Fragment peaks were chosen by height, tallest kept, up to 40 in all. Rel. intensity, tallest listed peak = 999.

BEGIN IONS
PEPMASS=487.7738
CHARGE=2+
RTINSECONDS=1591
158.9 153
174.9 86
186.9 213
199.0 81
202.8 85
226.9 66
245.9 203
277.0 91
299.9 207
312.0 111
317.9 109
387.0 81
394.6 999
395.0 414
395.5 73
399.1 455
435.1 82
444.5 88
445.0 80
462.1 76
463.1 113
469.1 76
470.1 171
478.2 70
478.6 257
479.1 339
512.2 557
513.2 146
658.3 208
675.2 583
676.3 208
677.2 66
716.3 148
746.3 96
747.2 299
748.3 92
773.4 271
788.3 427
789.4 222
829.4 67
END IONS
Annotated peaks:
a2: 158.9
y1: 174.9
b2: 186.9
b3: 299.9
y2: 312.0
y6(2+): 394.6
y3: 399.1
b4-18: 445.0
b4: 463.1
parent-18(2+): 478.6
y4: 512.2
y4+i: 513.2
y5: 675.2
y5+i: 676.3
y6: 788.3
y6+i: 789.4
Ranked matches:
- SVLYISHR (firm, 99%)
Modifications: none
Theoretical neutral mass: 973.5345 Da
Precursor error: -1.5 ppm
Explained intensity: 59%
Cleavages seen: 6 of 7
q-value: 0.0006
Observed mass: 973.533 Da

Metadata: Sample source (organism): Rhizobium cf. leguminosarum. Recorded for this sample: material: whole cell lysate; treatment: sulfoquinovose. The proteins were cleaved with trypsin. Instrument: LTQ Orbitrap Elite (fragmentation by CID). Expect fragment mass errors of up to 0.5 m/z.